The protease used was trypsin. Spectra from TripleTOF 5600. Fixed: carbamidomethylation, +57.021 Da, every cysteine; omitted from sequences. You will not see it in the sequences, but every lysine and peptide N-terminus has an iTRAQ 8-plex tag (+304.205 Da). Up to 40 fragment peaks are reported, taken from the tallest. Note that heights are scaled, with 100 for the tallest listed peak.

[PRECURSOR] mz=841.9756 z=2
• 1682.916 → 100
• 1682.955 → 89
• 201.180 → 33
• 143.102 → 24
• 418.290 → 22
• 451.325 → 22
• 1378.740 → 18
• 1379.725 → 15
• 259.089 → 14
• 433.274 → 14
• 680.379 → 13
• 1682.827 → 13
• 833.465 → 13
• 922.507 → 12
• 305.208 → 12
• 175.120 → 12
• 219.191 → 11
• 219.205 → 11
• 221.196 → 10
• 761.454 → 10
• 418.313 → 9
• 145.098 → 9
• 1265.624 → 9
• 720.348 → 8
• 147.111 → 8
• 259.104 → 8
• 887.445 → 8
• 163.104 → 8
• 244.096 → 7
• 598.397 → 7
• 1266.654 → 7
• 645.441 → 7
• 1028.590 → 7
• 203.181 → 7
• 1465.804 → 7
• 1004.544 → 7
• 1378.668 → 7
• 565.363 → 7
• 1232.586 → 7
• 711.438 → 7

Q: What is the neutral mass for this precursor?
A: The expression (m/z − 1.00728) × 2 evaluates to 1681.937 Da.

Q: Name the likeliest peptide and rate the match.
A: LFDNQYFK, 0.99

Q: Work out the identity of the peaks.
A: 418.290 -> b1, 451.325 -> y1, 680.379 -> b3, 833.465 -> p-NH3 2+, 922.507 -> b5, 761.454 -> y3, 1265.624 -> y7, 598.397 -> y2, 565.363 -> b2

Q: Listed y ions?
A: y1, y2, y3 and y7.

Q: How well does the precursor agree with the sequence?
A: Theoretical m/z 841.9717; mass error +4.6 ppm.

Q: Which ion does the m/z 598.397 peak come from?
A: m/z 598.397 represents y2, namely the last 2 residues (FK), charge 1+.

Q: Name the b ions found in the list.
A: b1, b2, b3 and b5.